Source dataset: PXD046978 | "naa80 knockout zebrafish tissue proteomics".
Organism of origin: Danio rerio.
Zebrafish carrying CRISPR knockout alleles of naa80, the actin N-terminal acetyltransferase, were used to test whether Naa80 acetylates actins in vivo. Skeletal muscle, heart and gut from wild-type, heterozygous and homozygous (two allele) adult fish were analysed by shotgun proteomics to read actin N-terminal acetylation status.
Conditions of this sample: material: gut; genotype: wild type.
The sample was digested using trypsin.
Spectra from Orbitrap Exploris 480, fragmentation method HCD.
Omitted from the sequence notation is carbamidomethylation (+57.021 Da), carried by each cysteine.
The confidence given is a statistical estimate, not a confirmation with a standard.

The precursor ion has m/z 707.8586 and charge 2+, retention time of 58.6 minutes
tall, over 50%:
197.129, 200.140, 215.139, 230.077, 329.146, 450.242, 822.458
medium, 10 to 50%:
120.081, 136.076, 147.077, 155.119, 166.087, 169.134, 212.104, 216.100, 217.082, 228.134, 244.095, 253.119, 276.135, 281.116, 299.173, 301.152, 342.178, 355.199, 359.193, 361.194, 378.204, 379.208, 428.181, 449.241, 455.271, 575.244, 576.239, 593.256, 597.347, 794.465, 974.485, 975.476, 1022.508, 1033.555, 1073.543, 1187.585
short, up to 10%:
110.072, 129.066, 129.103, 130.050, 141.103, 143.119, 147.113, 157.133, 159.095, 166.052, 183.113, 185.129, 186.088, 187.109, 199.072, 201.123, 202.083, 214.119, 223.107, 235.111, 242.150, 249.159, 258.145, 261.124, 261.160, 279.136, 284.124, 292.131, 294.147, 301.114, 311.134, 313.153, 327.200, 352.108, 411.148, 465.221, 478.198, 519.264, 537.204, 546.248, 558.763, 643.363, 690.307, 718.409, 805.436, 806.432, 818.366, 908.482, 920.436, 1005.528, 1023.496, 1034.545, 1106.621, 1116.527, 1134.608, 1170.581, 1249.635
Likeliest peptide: NINVRPQPNTDF
Confidence in the match: very strong
PTMs: none
Mass error: +1.8 ppm
Intensity explained: 32%
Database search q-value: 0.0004
Cleavage: one end was not made by the enzyme
Order taken from the database: N1-I2, P6-Q7, P8-N9
Marked peaks: a2 (200.140), b7 (822.458), y10 (1187.585), immonium F (120.081), y8 (974.485), a7 (794.465), b2 (228.134), y5 (593.256), b5 (597.347), internal-PNTD (428.181), y1 (166.087), b9 (1033.555), y5-H2O (575.244), y5-NH3 (576.239), y9 (1073.543), y2 (281.116), b3 (342.178), b7-NH3 (805.436), internal-PNT (313.153), b11 (1249.635), y7 (818.366), b10 (1134.608), y4-H2O (478.198)